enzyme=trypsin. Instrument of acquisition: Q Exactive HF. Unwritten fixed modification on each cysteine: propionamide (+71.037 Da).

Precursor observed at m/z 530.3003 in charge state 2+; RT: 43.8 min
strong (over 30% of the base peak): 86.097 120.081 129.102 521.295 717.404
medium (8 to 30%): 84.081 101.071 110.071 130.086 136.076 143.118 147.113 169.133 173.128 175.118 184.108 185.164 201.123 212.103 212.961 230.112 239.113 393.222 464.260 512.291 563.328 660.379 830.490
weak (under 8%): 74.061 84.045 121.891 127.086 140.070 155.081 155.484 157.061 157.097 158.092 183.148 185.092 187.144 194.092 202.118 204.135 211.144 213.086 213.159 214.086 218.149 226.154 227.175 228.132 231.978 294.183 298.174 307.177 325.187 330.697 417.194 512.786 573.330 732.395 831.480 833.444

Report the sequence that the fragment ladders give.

The neutral mass of the precursor (m/z 530.3003, 2+) is 1058.586 Da.

The y ions, taken from the C-terminus, build up from water plus a proton (19.018):
y1 175.118: +156.100 = R
y3 393.222: +218.104 = a gap, perhaps A + F
y4 464.260: +71.038 = A
y5 563.328: +99.068 = V
y6 660.379: +97.051 = P
y7 717.404: +57.025 = G
y8 830.490: +113.086 = L/I
Taking the last y ion from MH+ leaves 229.10 = a gap, perhaps Q + T

Putting the steps together: [229.10 Da]LGPVA[218.104 Da]R. This is not a full sequence. Each L may be isoleucine.

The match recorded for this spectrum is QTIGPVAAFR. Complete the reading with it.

- QT: calculated 229.106, observed 229.10
- AF: calculated 218.106, observed 218.104
The peptide's calculated mass is 1058.587 Da.

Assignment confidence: 99%
Fragment matches:
* 74.061 = Imm-T
* 84.045 = Imm-Q-NH3
* 86.097 = Imm-L/I
* 101.071 = a1
* 120.081 = Imm-F
* 127.086 = int. GP-CO
* 155.081 = int. GP
* 158.092 = y1-NH3
* 175.118 = y1
* 202.118 = a2
* 212.103 = b2-H2O
* 213.086 = b2-NH3
* 230.112 = b2
* 325.187 = b3-H2O
* 330.697 = y6²⁺
* 393.222 = y3
* 464.260 = y4
* 521.295 = precursor-H2O²⁺
* 563.328 = y5
* 660.379 = y6
* 717.404 = y7
* 830.490 = y8